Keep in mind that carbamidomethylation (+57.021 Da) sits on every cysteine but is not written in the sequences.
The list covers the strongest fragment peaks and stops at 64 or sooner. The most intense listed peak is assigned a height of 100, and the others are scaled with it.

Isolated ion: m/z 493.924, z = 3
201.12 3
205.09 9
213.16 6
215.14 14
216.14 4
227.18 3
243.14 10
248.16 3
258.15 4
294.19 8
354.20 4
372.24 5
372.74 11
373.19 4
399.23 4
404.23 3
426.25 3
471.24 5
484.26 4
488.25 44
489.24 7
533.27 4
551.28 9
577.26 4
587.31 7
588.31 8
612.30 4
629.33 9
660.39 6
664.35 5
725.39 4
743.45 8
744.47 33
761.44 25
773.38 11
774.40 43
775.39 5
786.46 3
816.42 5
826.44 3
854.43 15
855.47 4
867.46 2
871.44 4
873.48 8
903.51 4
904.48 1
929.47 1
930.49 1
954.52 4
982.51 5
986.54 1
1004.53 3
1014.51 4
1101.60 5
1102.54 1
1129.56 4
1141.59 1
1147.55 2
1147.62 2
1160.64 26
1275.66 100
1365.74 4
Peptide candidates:
#1 GFDTRPAALEQFK (0.99)
Molecular formula: C67H102N18O20 | Theoretical neutral mass: 1478.7518 Da | Matched intensity: 40%
Peak assignments: 205.09 (b2), 294.19 (y2), 373.19 (b7^2+), 404.23 (y3-18), 488.25 (parent-17^3+), 533.27 (y4-18), 551.28 (y4), 629.33 (y11-18^2+), 664.35 (y5), 903.51 (y8), 929.47 (b9), 1160.64 (y10), 1275.66 (y11)

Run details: organism=Oncorhynchus mykiss. Protease for the digest: trypsin. Analysis was carried out on TripleTOF 5600.